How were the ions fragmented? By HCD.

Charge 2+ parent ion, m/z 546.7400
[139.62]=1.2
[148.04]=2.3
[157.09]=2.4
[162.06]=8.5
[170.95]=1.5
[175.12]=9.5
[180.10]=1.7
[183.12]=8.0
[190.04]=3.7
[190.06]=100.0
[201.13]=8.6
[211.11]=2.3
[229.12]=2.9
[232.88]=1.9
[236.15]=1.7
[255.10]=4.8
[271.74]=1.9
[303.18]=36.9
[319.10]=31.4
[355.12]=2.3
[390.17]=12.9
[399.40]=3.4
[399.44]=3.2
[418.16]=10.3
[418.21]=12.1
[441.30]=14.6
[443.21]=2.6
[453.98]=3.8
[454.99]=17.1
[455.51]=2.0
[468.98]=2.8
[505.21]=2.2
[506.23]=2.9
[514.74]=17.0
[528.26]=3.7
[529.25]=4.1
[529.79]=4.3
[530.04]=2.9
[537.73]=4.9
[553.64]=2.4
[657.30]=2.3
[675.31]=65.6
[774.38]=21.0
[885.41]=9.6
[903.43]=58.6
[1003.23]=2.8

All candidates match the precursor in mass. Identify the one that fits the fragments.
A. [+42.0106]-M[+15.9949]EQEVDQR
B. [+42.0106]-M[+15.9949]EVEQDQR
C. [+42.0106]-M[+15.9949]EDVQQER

Answer: B

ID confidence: 0.99
Interpreted peaks: 162.06 [a1], 175.12 [y1], 190.06 [b1], 201.13 [int. EV-28], 211.11 [int. EV-18], 229.12 [int. EV], 255.10 [b2-64], 303.18 [y2], 319.10 [b2], 390.17 [a3], 418.16 [b3], 418.21 [y3], 443.21 [y7-18^2], 514.74 [precursor-64^2], 528.26 [y4-18], 529.25 [y4-17], 537.73 [precursor-18^2], 657.30 [y5-18], 675.31 [y5], 774.38 [y6], 885.41 [y7-18], 903.43 [y7]